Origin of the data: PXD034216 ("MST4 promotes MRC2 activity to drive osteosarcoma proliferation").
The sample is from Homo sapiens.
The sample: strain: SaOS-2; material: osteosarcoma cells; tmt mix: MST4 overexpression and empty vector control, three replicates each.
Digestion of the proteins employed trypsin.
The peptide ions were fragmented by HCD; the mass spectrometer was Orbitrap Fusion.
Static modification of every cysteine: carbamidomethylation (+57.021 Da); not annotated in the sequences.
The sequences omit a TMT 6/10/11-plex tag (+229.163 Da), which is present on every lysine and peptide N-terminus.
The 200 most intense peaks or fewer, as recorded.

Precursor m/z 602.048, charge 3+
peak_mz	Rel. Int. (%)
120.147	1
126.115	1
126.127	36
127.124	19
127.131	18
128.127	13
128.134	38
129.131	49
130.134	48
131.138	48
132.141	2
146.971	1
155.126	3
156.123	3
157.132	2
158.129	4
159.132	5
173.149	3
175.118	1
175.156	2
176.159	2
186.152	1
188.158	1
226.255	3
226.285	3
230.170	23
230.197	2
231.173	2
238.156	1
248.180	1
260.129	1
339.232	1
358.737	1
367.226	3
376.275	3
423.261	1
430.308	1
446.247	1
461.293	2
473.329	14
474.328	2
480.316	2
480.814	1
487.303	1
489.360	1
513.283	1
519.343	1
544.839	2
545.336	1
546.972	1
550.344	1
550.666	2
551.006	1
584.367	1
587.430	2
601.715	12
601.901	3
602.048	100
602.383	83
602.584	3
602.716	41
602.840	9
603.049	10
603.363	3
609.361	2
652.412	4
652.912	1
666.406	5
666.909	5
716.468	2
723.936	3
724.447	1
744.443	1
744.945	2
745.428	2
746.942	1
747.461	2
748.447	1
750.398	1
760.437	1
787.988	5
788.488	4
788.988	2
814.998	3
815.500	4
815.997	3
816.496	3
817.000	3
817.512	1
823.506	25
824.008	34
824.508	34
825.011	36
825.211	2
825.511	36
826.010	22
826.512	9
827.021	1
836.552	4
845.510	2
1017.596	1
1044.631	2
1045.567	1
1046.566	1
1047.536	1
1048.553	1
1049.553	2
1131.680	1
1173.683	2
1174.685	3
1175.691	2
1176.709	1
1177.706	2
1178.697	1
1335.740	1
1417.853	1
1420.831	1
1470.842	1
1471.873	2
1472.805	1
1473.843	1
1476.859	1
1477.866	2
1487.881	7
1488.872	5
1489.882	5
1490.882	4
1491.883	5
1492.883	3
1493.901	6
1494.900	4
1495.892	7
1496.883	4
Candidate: KEEKEPK [90%]
Chemical formula: C70[13C]16H146N14[15N]4O22 | Calculated mass: 1803.1277 Da | Intensity explained: 58% | Backbone bonds with an ion: 5 of 6 | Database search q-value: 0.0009 | Order taken from the database: K4-E5
Annotation: 126.115 [reporter ion], 126.127 [reporter ion], 127.124 [reporter ion], 127.131 [reporter ion], 128.127 [reporter ion], 128.134 [reporter ion], 129.131 [reporter ion], 130.134 [reporter ion], 131.138 [reporter ion], 132.141 [reporter ion isotope], 230.170 [tag ion], 231.173 [tag ion isotope], 358.737 [b2^2+], 376.275 [y1], 423.261 [b3^2+], 473.329 [y2], 474.328 [y2 isotope], 480.316 [y4^2+], 480.814 [y4^2+ isotope], 544.839 [y5^2+], 584.367 [y3-18], 587.430 [b1], 602.048 [prec^3+], 602.383 [prec^3+ isotope], 602.716 [prec^3+ 2nd isotope], 603.049 [prec^3+ 3rd isotope], 609.361 [y6^2+], 666.406 [b5^2+], 666.909 [b5^2+ isotope], 716.468 [b2], 817.512 [a3], 845.510 [b3]